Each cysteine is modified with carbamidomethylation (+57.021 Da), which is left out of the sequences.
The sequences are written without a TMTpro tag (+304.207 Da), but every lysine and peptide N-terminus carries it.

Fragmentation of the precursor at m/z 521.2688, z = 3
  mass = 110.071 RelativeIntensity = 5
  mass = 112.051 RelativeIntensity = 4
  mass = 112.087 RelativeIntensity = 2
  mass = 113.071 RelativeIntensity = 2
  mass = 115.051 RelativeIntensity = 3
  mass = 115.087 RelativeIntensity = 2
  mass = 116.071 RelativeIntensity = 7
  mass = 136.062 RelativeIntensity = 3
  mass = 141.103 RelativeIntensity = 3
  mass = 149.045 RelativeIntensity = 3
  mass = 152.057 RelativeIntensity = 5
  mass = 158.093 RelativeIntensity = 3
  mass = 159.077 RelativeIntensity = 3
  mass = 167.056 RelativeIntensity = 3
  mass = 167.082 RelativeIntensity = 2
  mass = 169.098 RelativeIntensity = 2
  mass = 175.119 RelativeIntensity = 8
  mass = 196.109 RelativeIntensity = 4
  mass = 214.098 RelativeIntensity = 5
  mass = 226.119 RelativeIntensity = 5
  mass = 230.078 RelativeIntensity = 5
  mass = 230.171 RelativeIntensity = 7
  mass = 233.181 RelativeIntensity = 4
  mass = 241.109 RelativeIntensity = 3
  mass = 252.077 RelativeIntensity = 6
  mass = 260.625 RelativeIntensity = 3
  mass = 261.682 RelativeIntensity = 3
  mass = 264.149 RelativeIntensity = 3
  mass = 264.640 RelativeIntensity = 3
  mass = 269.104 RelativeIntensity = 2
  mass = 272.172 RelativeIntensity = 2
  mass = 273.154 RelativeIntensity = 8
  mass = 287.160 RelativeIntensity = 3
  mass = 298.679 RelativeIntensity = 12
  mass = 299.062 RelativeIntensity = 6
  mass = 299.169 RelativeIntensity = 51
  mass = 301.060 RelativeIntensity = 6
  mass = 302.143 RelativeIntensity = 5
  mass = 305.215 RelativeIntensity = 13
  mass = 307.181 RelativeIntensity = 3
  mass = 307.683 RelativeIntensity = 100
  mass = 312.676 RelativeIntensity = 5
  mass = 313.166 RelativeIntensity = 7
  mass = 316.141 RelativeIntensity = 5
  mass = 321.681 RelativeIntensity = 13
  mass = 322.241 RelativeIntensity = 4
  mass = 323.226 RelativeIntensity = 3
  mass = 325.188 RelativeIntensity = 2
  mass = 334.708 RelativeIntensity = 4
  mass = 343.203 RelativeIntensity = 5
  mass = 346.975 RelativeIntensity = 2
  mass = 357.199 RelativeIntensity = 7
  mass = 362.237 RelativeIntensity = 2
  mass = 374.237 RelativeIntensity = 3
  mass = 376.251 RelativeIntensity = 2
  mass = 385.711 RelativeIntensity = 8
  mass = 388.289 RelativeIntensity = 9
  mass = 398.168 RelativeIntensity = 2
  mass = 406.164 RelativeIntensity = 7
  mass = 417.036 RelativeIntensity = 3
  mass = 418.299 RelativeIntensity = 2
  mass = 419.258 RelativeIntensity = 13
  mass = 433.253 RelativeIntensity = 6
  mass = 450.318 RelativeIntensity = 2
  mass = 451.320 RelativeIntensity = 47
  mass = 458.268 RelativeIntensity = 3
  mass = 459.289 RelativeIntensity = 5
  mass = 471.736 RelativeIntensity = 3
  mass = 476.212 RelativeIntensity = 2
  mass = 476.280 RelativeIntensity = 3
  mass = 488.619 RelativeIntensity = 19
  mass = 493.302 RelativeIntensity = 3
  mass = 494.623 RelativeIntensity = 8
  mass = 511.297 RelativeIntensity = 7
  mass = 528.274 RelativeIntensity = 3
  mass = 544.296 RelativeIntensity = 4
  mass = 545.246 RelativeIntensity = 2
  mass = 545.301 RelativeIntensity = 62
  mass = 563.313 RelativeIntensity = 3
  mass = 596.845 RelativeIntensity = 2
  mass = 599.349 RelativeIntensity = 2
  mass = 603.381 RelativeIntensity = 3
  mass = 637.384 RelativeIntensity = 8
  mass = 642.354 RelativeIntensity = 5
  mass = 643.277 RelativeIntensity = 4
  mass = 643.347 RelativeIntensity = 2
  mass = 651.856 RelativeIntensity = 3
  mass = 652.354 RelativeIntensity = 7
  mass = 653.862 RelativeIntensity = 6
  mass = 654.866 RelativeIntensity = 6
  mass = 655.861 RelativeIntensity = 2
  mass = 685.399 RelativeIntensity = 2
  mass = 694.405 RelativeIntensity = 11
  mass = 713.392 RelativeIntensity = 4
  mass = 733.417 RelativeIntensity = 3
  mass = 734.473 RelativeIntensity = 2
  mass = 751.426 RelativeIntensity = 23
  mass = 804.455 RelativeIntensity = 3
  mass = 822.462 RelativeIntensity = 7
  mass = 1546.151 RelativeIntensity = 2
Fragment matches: 451.320 y1 +K, 261.682 y2++ +A, 637.384 y3 +D, 694.405 y4 +G, 751.426 y5 +G, 822.462 y6 +A, 419.258 b1 +N, 476.280 b2 +G, 643.277 b3 +S(+79.97), 733.417 y5-H2O, 804.455 y6-H2O, 458.268 b2-H2O, 545.301 b3-H3PO4, 642.354 b4-H3PO4, 713.392 b5-H3PO4, 226.119 int. PAG, 230.078 int. GGD, 398.168 int. PAGGD, 305.215 cleaved tag
Candidate: NGS(+79.97)PAGGDAK, secure
Mods: phosphorylation on S3
Chemical formula: C50[13C]14H107N14[15N]4O24P
Theoretical neutral mass: 1560.7794 Da
Precursor error: +3.3 ppm
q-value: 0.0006
Protein's organism: Homo sapiens

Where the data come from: Sample organism: Homo sapiens. The peptides come from proteins digested with trypsin. Fragmentation by HCD; spectra measured on Orbitrap Exploris 480.